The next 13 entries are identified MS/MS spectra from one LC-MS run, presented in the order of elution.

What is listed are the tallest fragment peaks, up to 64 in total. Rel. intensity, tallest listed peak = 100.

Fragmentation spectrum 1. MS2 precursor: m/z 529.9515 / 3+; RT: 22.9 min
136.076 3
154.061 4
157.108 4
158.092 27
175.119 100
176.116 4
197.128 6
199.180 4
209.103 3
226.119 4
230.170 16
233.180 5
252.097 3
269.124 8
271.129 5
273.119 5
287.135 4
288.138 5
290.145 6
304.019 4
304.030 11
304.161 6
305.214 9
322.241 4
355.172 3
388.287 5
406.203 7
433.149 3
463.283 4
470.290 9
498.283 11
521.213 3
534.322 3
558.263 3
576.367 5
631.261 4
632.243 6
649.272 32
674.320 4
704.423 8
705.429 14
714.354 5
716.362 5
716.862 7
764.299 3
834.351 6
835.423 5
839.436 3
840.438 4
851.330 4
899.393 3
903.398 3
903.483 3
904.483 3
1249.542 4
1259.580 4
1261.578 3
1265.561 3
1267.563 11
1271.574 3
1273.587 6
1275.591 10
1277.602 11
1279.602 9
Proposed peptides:
* (+304.21)-K(+304.21)SDQAC(+57.02)DR (confidence 99%)
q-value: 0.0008
Protein's organism: Rattus norvegicus
Cleavage: one end was not made by the enzyme
Order not shown by the fragments: A5-C6
What each peak is:
| m/z | ion |
|---|---|
| 175.119 | y1+ |
| 290.145 | y2+ |
| 521.213 | y4+ |
| 649.272 | y5+ |
| 764.299 | y6+ |
| 851.330 | y7+ |
| 470.290 | b3++ |
| 534.322 | b4++ |
| 157.108 | y1-H2O+ |
| 158.092 | y1-NH3+ |
| 273.119 | y2-NH3+ |
| 433.149 | y3-NH3+ |
| 631.261 | y5-H2O+ |
| 632.243 | y5-NH3+ |
| 305.214 | intact tag |

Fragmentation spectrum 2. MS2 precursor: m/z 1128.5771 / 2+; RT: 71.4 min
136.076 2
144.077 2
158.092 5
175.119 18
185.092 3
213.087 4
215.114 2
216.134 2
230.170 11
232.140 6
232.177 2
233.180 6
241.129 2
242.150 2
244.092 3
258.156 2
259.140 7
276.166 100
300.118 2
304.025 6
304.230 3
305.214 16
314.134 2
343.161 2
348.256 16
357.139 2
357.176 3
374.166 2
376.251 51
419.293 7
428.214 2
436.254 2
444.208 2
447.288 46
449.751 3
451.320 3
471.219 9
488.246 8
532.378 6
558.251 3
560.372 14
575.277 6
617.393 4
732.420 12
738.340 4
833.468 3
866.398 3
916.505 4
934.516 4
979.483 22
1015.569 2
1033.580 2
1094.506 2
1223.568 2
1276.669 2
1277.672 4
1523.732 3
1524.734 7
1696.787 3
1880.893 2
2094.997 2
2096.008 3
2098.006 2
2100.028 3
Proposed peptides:
* (+304.21)-AAIGDTTVQDIQYSPDTR as its M+1 isotope (confidence 95%)
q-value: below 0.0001
Order not shown by the fragments: P15-D16
What each peak is:
| m/z | ion |
|---|---|
| 175.119 | y1+ |
| 276.166 | y2+ |
| 488.246 | y4+ |
| 575.277 | y5+ |
| 738.340 | y6+ |
| 866.398 | y7+ |
| 979.483 | y8+ |
| 1094.506 | y9+ |
| 1523.732 | y13+ |
| 376.251 | b1+ |
| 447.288 | b2+ |
| 560.372 | b3+ |
| 617.393 | b4+ |
| 732.420 | b5+ |
| 833.468 | b6+ |
| 934.516 | b7+ |
| 1033.580 | b8+ |
| 1276.669 | b10+ |
| 158.092 | y1-NH3+ |
| 258.156 | y2-H2O+ |
| 259.140 | y2-NH3+ |
| 374.166 | y3-NH3+ |
| 471.219 | y4-NH3+ |
| 558.251 | y5-NH3+ |
| 916.505 | b7-H2O+ |
| 1015.569 | b8-H2O+ |
| 348.256 | a1+ |
| 419.293 | a2+ |
| 532.378 | a3+ |
| 185.092 | internal SP |
| 213.087 | internal PD |
| 242.150 | internal IQ |
| 244.092 | internal QD |
| 300.118 | internal SPD |
| 314.134 | internal PDT |
| 343.161 | internal VQD |
| 357.176 | internal QDI |
| 444.208 | internal TVQD |
| 136.076 | Imm-Y |
| 305.214 | intact tag |
| 1277.672 | b10+ iso1 |
| 1524.734 | y13+ iso1 |

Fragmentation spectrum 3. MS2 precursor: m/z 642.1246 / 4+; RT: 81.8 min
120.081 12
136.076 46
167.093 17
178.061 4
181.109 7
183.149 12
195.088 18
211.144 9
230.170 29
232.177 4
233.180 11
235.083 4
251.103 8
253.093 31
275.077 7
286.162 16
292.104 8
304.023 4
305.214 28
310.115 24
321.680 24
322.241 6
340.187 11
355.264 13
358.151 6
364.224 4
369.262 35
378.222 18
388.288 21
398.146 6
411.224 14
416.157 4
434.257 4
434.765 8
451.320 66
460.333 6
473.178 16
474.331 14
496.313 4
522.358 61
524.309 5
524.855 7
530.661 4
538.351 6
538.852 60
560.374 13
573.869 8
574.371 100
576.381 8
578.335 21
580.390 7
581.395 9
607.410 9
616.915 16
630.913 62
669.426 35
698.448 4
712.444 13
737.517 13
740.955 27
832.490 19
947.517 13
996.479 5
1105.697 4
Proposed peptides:
* (+304.21)-K(+304.21)PLEALYGHDYFAK(+304.21) as its M+1 isotope (confidence 99%)
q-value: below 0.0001
Protein's organism: Rattus norvegicus
Order not shown by the fragments: P2-L3
What each peak is:
| m/z | ion |
|---|---|
| 451.320 | y1+ |
| 522.358 | y2+ |
| 669.426 | y3+ |
| 832.490 | y4+ |
| 947.517 | y5+ |
| 737.517 | b1+ |
| 369.262 | b1++ |
| 474.331 | b3++ |
| 538.852 | b4++ |
| 574.371 | b5++ |
| 630.913 | b6++ |
| 712.444 | b7++ |
| 740.955 | b8++ |
| 578.335 | b10+++ |
| 167.093 | internal GH-CO |
| 183.149 | internal PL-CO |
| 195.088 | internal GH |
| 211.144 | internal PL |
| 253.093 | internal HD |
| 310.115 | internal GHD |
| 340.187 | internal PLE |
| 358.151 | internal YGH |
| 411.224 | internal PLEA |
| 416.157 | internal HDY |
| 473.178 | internal YGHD |
| 524.309 | internal PLEAL |
| 120.081 | Imm-F |
| 136.076 | Imm-Y |
| 305.214 | intact tag |

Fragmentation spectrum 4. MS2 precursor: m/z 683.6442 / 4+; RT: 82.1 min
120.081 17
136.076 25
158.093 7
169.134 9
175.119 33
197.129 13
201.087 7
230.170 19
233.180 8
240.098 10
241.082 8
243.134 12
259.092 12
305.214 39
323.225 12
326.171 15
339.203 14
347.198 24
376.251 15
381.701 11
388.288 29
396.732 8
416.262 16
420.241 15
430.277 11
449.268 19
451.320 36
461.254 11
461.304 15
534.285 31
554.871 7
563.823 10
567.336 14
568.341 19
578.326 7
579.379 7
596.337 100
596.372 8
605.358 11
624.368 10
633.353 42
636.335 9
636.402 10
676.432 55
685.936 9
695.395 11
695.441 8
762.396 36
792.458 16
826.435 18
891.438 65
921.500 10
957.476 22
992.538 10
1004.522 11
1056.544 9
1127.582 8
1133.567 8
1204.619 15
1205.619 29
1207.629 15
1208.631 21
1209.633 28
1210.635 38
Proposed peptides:
* (+304.21)-DNVEELEQVVYK(+304.21)PQK(+304.21) as its M+1 isotope (confidence 99%)
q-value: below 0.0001
Order not shown by the fragments: Q8-V9
What each peak is:
| m/z | ion |
|---|---|
| 451.320 | y1+ |
| 579.379 | y2+ |
| 676.432 | y3+ |
| 554.871 | y4++ |
| 636.402 | y5++ |
| 685.936 | y6++ |
| 420.241 | b1+ |
| 534.285 | b2+ |
| 633.353 | b3+ |
| 762.396 | b4+ |
| 891.438 | b5+ |
| 1004.522 | b6+ |
| 1133.567 | b7+ |
| 605.358 | a3+ |
| 695.441 | internal VYK(+304.21) |
| 136.076 | Imm-Y |
| 305.214 | intact tag |

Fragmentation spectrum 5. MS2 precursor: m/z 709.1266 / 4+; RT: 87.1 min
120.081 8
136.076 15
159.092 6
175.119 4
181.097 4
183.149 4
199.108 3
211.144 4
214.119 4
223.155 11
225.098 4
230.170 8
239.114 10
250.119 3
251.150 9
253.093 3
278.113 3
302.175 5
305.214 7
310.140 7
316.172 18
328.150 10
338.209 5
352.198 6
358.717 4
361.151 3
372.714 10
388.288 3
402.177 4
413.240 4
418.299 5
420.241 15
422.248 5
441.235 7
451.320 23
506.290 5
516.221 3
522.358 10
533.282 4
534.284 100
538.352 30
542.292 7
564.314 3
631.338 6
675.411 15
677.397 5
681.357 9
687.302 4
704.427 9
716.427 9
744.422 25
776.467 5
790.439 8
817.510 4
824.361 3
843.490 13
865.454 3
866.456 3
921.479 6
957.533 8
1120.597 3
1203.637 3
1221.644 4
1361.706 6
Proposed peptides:
* (+304.21)-DNPLVNYTHLPTEIMDHSK(+304.21) as its M+1 isotope (confidence 99%)
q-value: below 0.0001
Protein's organism: Rattus norvegicus
Order not shown by the fragments: H9-L10, P11-I14
What each peak is:
| m/z | ion |
|---|---|
| 451.320 | y1+ |
| 538.352 | y2+ |
| 675.411 | y3+ |
| 338.209 | y3++ |
| 790.439 | y4+ |
| 921.479 | y5+ |
| 1361.706 | y9+ |
| 681.357 | y9++ |
| 420.241 | b1+ |
| 534.284 | b2+ |
| 631.338 | b3+ |
| 744.422 | b4+ |
| 843.490 | b5+ |
| 957.533 | b6+ |
| 1120.597 | b7+ |
| 1221.644 | b8+ |
| 1203.637 | b8-H2O+ |
| 506.290 | a2+ |
| 716.427 | a4+ |
| 181.097 | internal PT-H2O |
| 183.149 | internal PL-CO |
| 199.108 | internal PT |
| 211.144 | internal PL |
| 214.119 | internal VN |
| 223.155 | internal HL-CO |
| 225.098 | internal HS |
| 239.114 | internal TH |
| 250.119 | internal NY-CO |
| 251.150 | internal HL |
| 253.093 | internal DH |
| 278.113 | internal NY |
| 310.140 | internal PTE-H2O |
| 328.150 | internal PTE |
| 352.198 | internal THL |
| 402.177 | internal YTH |
| 441.235 | internal LPTE |
| 516.221 | internal NYTH |
| 687.302 | internal PTEIMD |
| 136.076 | Imm-Y |
| 305.214 | intact tag |

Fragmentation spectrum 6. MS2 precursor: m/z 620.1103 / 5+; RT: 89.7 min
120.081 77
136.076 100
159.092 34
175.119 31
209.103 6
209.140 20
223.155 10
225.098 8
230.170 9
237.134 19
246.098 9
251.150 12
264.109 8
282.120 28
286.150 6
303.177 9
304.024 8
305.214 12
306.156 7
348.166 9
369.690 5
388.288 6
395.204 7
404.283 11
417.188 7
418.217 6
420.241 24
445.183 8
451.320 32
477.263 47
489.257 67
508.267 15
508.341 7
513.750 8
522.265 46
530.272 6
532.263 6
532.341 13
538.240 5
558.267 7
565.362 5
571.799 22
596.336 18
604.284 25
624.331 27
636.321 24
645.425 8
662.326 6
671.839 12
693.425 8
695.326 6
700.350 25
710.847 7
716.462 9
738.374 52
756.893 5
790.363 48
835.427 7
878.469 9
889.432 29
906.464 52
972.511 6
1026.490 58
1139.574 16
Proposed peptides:
* (+304.21)-DGFNPAHVEAGLYGSHIHVWDWQR as its M+1 isotope (confidence 99%)
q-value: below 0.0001
Protein's organism: Rattus norvegicus
Order not shown by the fragments: G14-H16
What each peak is:
| m/z | ion |
|---|---|
| 175.119 | y1+ |
| 303.177 | y2+ |
| 489.257 | y3+ |
| 604.284 | y4+ |
| 790.363 | y5+ |
| 889.432 | y6+ |
| 1026.490 | y7+ |
| 513.750 | y7++ |
| 1139.574 | y8+ |
| 710.847 | y11++ |
| 420.241 | b1+ |
| 477.263 | b2+ |
| 624.331 | b3+ |
| 738.374 | b4+ |
| 835.427 | b5+ |
| 906.464 | b6+ |
| 522.265 | b7++ |
| 571.799 | b8++ |
| 636.321 | b9++ |
| 671.839 | b10++ |
| 700.350 | b11++ |
| 756.893 | b12++ |
| 286.150 | y2-NH3+ |
| 596.336 | a3+ |
| 878.469 | a6+ |
| 209.103 | internal AH |
| 209.140 | internal HV-CO |
| 223.155 | internal HI-CO |
| 225.098 | internal SH |
| 237.134 | internal HV |
| 251.150 | internal HI |
| 264.109 | internal GSH-H2O |
| 282.120 | internal GSH |
| 306.156 | internal PAH |
| 395.204 | internal GSHI |
| 445.183 | internal YGSH |
| 538.240 | internal HVWD |
| 120.081 | Imm-F |
| 136.076 | Imm-Y |
| 159.092 | Imm-W |
| 305.214 | intact tag |

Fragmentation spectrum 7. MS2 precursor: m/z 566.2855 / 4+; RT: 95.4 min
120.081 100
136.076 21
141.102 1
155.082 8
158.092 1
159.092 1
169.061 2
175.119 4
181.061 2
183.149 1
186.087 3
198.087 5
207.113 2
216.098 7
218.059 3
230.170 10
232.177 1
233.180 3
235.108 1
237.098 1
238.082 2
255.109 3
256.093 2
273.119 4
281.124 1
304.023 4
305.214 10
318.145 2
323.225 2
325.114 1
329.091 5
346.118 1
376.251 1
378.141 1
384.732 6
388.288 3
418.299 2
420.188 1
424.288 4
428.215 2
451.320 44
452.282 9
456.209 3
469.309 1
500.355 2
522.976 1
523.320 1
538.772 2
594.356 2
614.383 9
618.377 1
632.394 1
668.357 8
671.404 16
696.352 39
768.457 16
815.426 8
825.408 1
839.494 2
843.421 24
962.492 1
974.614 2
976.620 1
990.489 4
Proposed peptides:
* (+304.21)-FDEFFSQGC(+57.02)APGYK(+304.21) as its M+1 isotope (confidence 99%)
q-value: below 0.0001
Order not shown by the fragments: D2-E3, S6-C9
What each peak is:
| m/z | ion |
|---|---|
| 451.320 | y1+ |
| 614.383 | y2+ |
| 671.404 | y3+ |
| 768.457 | y4+ |
| 384.732 | y4++ |
| 839.494 | y5+ |
| 452.282 | b1+ |
| 696.352 | b3+ |
| 843.421 | b4+ |
| 990.489 | b5+ |
| 825.408 | b4-H2O+ |
| 424.288 | a1+ |
| 668.357 | a3+ |
| 815.426 | a4+ |
| 962.492 | a5+ |
| 155.082 | internal PG |
| 158.092 | internal QG-CO |
| 186.087 | internal QG |
| 198.087 | internal SQ-H2O |
| 207.113 | internal FS-CO |
| 216.098 | internal SQ |
| 218.059 | internal GC(+57.02) |
| 235.108 | internal FS |
| 255.109 | internal SQG-H2O |
| 273.119 | internal SQG |
| 318.145 | internal PGY |
| 346.118 | internal QGC(+57.02) |
| 420.188 | internal FSQG |
| 120.081 | Imm-F |
| 136.076 | Imm-Y |
| 305.214 | intact tag |

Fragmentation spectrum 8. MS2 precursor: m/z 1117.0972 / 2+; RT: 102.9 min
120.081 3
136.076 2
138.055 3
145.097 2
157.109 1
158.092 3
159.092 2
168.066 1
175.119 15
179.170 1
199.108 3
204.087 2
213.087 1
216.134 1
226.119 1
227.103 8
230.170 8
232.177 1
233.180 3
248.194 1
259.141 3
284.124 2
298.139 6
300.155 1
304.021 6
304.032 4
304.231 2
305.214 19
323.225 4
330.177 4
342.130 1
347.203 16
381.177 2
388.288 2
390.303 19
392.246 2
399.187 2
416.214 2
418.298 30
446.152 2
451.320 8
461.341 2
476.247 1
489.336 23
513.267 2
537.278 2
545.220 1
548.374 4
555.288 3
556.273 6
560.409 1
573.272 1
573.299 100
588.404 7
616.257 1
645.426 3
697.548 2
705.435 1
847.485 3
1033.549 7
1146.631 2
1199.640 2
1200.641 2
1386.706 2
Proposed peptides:
* (+304.21)-IAVGSDADIVIWDPEATR as its M+1 isotope (confidence 99%)
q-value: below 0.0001
Protein's organism: Rattus norvegicus
Order not shown by the fragments: S5-D6, A7-D8, V10-D13, A16-T17
What each peak is:
| m/z | ion |
|---|---|
| 175.119 | y1+ |
| 347.203 | y3+ |
| 476.247 | y4+ |
| 573.299 | y5+ |
| 1199.640 | y10+ |
| 418.298 | b1+ |
| 489.336 | b2+ |
| 588.404 | b3+ |
| 645.426 | b4+ |
| 847.485 | b6+ |
| 1033.549 | b8+ |
| 1146.631 | b9+ |
| 157.109 | y1-H2O+ |
| 158.092 | y1-NH3+ |
| 259.141 | y2-NH3+ |
| 330.177 | y3-NH3+ |
| 555.288 | y5-H2O+ |
| 556.273 | y5-NH3+ |
| 390.303 | a1+ |
| 461.341 | a2+ |
| 560.409 | a3+ |
| 199.108 | internal PE-CO |
| 213.087 | internal DP |
| 227.103 | internal PE |
| 298.139 | internal PEA |
| 300.155 | internal ADI |
| 342.130 | internal DPE |
| 399.187 | internal PEAT |
| 159.092 | Imm-W |
| 305.214 | intact tag |
| 1200.641 | y10+ iso1 |

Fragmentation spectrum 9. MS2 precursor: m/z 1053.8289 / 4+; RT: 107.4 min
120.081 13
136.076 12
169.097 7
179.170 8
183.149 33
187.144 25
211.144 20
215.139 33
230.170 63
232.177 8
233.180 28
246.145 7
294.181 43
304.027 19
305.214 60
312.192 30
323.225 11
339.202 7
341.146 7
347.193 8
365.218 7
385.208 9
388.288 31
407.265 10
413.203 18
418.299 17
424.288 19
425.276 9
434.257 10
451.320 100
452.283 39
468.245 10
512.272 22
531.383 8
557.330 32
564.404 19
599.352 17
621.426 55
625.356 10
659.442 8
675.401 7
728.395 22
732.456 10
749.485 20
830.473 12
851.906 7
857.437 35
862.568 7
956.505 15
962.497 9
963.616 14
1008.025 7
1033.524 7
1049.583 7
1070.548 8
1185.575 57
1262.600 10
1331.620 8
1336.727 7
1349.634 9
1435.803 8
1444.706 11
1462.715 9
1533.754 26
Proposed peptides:
* (+304.21)-FFEEVNDPAK(+304.21)NDSLEK(+304.21)VEEDTLQGLK(+304.21) as its M+1 isotope (confidence 99%)
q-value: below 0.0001
Protein's organism: Rattus norvegicus
Order not shown by the fragments: P8-D12, S13-K16, E18-D20
What each peak is:
| m/z | ion |
|---|---|
| 451.320 | y1+ |
| 564.404 | y2+ |
| 621.426 | y3+ |
| 749.485 | y4+ |
| 862.568 | y5+ |
| 963.616 | y6+ |
| 1336.727 | y9+ |
| 1435.803 | y10+ |
| 452.283 | b1+ |
| 599.352 | b2+ |
| 728.395 | b3+ |
| 857.437 | b4+ |
| 956.505 | b5+ |
| 1070.548 | b6+ |
| 1185.575 | b7+ |
| 1008.025 | b12++ |
| 732.456 | y4-NH3+ |
| 424.288 | a1+ |
| 830.473 | internal PAK(+304.21)ND |
| 120.081 | Imm-F |
| 305.214 | intact tag |

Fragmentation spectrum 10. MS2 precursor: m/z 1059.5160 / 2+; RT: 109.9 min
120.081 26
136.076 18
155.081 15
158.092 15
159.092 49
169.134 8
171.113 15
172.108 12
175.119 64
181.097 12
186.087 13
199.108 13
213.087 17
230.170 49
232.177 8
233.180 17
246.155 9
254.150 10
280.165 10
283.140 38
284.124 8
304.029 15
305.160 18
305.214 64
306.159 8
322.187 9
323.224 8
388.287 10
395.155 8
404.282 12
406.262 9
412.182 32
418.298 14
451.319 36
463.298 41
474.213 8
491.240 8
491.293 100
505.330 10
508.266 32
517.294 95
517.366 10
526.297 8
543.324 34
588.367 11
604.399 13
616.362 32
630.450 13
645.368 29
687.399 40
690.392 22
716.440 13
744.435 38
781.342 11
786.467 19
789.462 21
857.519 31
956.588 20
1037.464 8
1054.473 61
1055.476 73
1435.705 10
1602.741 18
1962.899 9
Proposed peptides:
* (+304.21)-PDVAVYDGSWSEWFR (confidence 99%)
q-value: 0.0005
Protein's organism: Rattus norvegicus
Order not shown by the fragments: P1-D2, Y6-D7, G8-E12
What each peak is:
| m/z | ion |
|---|---|
| 175.119 | y1+ |
| 322.187 | y2+ |
| 508.266 | y3+ |
| 1054.473 | y8+ |
| 517.294 | b2+ |
| 616.362 | b3+ |
| 687.399 | b4+ |
| 786.467 | b5+ |
| 158.092 | y1-NH3+ |
| 305.160 | y2-NH3+ |
| 491.240 | y3-NH3+ |
| 588.367 | a3+ |
| 120.081 | Imm-F |
| 136.076 | Imm-Y |
| 159.092 | Imm-W |
| 305.214 | intact tag |
| 1055.476 | y8+ iso1 |

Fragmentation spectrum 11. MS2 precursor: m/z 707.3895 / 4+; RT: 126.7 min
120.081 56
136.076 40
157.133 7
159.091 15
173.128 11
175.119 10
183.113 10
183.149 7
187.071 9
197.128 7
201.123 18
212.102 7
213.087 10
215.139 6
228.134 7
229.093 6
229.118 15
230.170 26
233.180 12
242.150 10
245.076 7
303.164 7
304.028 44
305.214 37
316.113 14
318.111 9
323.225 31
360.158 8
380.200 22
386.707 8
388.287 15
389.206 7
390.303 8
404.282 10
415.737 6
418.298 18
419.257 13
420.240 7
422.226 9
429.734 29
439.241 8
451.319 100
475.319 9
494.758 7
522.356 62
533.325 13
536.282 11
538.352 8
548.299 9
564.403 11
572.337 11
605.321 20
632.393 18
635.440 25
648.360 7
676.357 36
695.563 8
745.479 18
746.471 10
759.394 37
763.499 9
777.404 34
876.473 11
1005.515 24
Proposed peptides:
* (+304.21)-NEGATVEVVGEMLDEAIQLAK(+304.21) as its M+2 isotope (confidence 99%)
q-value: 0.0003
Protein's organism: Rattus norvegicus
Order not shown by the fragments: V8-I17
What each peak is:
| m/z | ion |
|---|---|
| 451.319 | y1+ |
| 522.356 | y2+ |
| 635.440 | y3+ |
| 763.499 | y4+ |
| 419.257 | b1+ |
| 548.299 | b2+ |
| 605.321 | b3+ |
| 676.357 | b4+ |
| 777.404 | b5+ |
| 876.473 | b6+ |
| 1005.515 | b7+ |
| 746.471 | y4-NH3+ |
| 759.394 | b5-H2O+ |
| 648.360 | a4+ |
| 316.113 | internal DEA |
| 318.111 | internal GEM |
| 360.158 | internal MLD |
| 305.214 | intact tag |

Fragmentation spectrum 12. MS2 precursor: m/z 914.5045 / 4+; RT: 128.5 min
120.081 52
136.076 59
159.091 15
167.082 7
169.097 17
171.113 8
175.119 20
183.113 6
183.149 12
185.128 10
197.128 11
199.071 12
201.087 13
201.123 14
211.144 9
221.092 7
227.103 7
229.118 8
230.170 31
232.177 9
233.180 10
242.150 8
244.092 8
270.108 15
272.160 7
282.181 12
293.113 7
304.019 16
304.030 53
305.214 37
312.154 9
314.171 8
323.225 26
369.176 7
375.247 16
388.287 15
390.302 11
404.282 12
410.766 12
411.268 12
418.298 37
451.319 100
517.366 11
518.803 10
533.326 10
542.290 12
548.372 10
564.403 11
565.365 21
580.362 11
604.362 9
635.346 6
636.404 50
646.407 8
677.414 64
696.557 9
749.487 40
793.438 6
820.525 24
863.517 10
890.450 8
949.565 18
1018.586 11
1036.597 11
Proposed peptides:
* (+304.21)-LFALAESLGGYESLAELPAIMTHASVPEK(+304.21) as its M+2 isotope (confidence 90%)
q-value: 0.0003
Protein's organism: Rattus norvegicus
Order not shown by the fragments: L8-A24, S25-V26
What each peak is:
| m/z | ion |
|---|---|
| 451.319 | y1+ |
| 580.362 | y2+ |
| 677.414 | y3+ |
| 863.517 | y5+ |
| 418.298 | b1+ |
| 565.365 | b2+ |
| 636.404 | b3+ |
| 749.487 | b4+ |
| 820.525 | b5+ |
| 949.565 | b6+ |
| 1036.597 | b7+ |
| 1018.586 | b7-H2O+ |
| 390.302 | a1+ |
| 169.097 | internal PA |
| 171.113 | internal LG |
| 183.113 | internal SL-H2O |
| 183.149 | internal LP-CO |
| 185.128 | internal AL |
| 197.128 | internal VP |
| 201.087 | internal AE |
| 201.123 | internal SL |
| 211.144 | internal LP |
| 221.092 | internal GY |
| 227.103 | internal PE |
| 272.160 | internal SLA |
| 282.181 | internal LPA |
| 293.113 | internal YE |
| 314.171 | internal LAE |
| 120.081 | Imm-F |
| 136.076 | Imm-Y |
| 305.214 | intact tag |

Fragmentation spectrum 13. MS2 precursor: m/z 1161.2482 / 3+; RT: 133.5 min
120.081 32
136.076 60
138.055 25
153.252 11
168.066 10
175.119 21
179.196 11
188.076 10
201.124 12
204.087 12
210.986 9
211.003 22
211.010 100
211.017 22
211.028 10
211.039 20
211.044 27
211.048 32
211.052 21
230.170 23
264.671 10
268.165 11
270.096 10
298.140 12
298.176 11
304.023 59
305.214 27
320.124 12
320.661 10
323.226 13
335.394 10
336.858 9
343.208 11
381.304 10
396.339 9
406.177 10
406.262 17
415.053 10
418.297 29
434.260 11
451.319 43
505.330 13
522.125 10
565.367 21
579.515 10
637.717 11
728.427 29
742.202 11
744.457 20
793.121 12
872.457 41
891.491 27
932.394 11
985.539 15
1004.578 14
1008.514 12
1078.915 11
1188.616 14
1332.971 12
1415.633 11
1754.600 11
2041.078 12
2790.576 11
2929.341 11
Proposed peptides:
* (+304.21)-IFYYIDSLSYTVDAFDYDLPTGQISNR as its M+1 isotope (confidence 90%)
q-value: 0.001
Protein's organism: Rattus norvegicus
Order not shown by the fragments: D6-D18, P20-N26
What each peak is:
| m/z | ion |
|---|---|
| 175.119 | y1+ |
| 872.457 | y8+ |
| 985.539 | y9+ |
| 418.297 | b1+ |
| 565.367 | b2+ |
| 728.427 | b3+ |
| 891.491 | b4+ |
| 1004.578 | b5+ |
| 1188.616 | b7-H2O+ |
| 120.081 | Imm-F |
| 136.076 | Imm-Y |
| 305.214 | intact tag |

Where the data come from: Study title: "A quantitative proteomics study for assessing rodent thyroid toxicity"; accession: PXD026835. The sample was prepared from Rattus norvegicus. Sample conditions: strain: Wistar (RjHan:WI), male; material: liver; fraction: 2. enzyme=trypsin. Mass spectrometer Q Exactive HF, fragmentation HCD.